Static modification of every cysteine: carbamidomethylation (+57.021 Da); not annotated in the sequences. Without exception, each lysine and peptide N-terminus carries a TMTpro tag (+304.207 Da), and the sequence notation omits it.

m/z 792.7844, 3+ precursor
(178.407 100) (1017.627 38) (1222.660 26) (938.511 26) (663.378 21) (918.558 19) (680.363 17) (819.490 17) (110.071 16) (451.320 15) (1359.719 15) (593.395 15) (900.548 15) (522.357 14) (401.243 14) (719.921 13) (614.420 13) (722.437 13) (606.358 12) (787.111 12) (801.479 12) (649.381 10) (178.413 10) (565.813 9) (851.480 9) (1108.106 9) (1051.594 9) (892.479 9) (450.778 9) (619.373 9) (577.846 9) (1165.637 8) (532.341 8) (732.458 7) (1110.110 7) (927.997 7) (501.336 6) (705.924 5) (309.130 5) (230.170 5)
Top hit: AGVSISVVHGNLSEEAAK (99%)
PTMs: only the fixed ones | Calculated monoisotopic mass: 2375.3306 Da | Error: +0.3 ppm | Share of listed intensity explained: 67% | Protein: Oxygen-dependent coproporphyrinogen-III oxidase, mitochondrial (CPOX, P36551) | Protein's organism: Homo sapiens | Observed mass: 2375.331 Da
Annotated peaks: 1017.627: b8, 1222.660: y9, 938.511: y6, 663.378: b11++, 918.558: b7, 680.363: y10++, 819.490: b6, 110.071: Imm-H, 451.320: y1, 1359.719: y10, 593.395: y3, 900.548: b7-H2O, 522.357: y2, 719.921: b12++, 722.437: y4, 606.358: b10++, 787.111: p-NH3+++, 801.479: b6-H2O, 851.480: y5, 1051.594: y7, 892.479: b15++, 619.373: b4, 577.846: b9++, 1165.637: y8, 532.341: b3, 732.458: b5, 927.997: b16++, 309.130: internal-HGN

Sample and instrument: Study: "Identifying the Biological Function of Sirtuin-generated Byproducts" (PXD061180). Taxon: Homo sapiens. Recorded for this sample: strain: HCT116; material: cell lysate; extract: soluble fraction after 48-58 °C heat gradient; multiplexed treatments: water control, O-acetyl-ADP-ribose, ADP-ribose, nicotinamide, NAD, AMP (1 mM each). The protein sample was treated with trypsin for digestion. Note that the data were acquired on Orbitrap Fusion Lumos with HCD fragmentation.